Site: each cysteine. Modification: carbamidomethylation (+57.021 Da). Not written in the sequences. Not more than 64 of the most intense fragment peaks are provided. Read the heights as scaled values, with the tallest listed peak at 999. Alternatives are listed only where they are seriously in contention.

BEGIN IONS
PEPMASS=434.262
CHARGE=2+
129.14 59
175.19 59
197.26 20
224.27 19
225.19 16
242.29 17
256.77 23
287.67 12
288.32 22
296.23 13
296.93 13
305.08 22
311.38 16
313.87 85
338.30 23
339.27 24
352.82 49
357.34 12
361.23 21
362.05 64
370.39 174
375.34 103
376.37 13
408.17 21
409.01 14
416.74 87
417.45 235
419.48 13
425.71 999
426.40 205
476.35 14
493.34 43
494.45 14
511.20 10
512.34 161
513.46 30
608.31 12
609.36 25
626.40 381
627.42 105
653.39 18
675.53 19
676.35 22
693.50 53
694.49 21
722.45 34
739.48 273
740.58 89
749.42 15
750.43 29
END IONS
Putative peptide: KLNHSIR - 0.99
Chemical formula: C37H66N14O10 | Calculated monoisotopic mass: 866.5086 Da | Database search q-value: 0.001 | Organism: Oryza sativa | Neutral mass: 866.509 Da
Fragment ions: 175.19 = y1 | 256.77 = y4^2 | 288.32 = y2 | 313.87 = y5^2 | 338.30 = b3-18 | 339.27 = b3-17 | 370.39 = y6^2 | 375.34 = y3 | 376.37 = y3+i | 425.71 = precursor-18^2 | 493.34 = b4 | 494.45 = b4+i | 512.34 = y4 | 513.46 = y4+i | 609.36 = y5-17 | 626.40 = y5 | 627.42 = y5+i | 676.35 = b6-17 | 693.50 = b6 | 694.49 = b6+i | 722.45 = y6-17 | 739.48 = y6 | 740.58 = y6+i

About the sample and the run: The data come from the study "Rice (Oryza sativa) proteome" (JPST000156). The sample analysed here came from Oryza sativa. Cleaved with trypsin. Instrument | LTQ Orbitrap. Fragment m/z values are accurate only to about 0.5.